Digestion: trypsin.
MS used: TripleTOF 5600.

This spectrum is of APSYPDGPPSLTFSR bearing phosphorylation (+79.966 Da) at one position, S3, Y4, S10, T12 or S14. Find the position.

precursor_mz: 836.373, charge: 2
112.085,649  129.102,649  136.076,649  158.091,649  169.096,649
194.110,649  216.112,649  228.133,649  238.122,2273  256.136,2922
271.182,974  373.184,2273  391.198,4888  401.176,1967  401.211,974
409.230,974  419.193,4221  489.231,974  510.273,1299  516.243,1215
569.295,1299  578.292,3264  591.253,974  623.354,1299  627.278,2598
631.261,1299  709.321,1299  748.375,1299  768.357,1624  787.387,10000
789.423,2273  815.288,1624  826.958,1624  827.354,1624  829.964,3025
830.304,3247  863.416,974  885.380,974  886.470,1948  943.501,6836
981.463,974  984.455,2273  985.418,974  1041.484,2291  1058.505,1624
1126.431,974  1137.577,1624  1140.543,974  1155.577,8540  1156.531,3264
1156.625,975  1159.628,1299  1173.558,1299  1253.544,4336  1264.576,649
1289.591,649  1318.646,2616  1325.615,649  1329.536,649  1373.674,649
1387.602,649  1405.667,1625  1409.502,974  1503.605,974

Supporting ion data: y4 at 510.273 and y5 at 623.354. Fit: S10, not T12. Supporting ion data: y4 at 510.273 and y5 at 623.354. Fit: S10, not S14. The signal assigned to b4 at 419.193, y11^2+ at 627.278 and y11 at 1253.544 is compatible with S10 and not with Y4. APSYPDGPPS[+79.9663]LTFSR, with S10 as the site.

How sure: very likely, 95%
Peak annotations: 510.273 is y4 | 623.354 is y5 | 984.455 is y8 | 1041.484 is y9 | 1253.544 is y11 | 627.278 is y11^2+ | 169.096 is b2 | 419.193 is b4 | 516.243 is b5 | 631.261 is b6 | 158.091 is y1-NH3 | 789.423 is y7-H3PO4 | 886.470 is y8-H3PO4 | 943.501 is y9-H3PO4 | 1155.577 is y11-H3PO4 | 578.292 is y11-H3PO4^2+ | 1318.646 is y12-H3PO4 | 1405.667 is y13-H3PO4 | 238.122 is b3-H2O | 401.176 is b4-H2O | 228.133 is a3 | 391.198 is a4 | 787.387 is precursor-H3PO4^2+ | 827.354 is precursor-H2O^2+ | 112.085 is immonium R-NH3 | 136.076 is immonium Y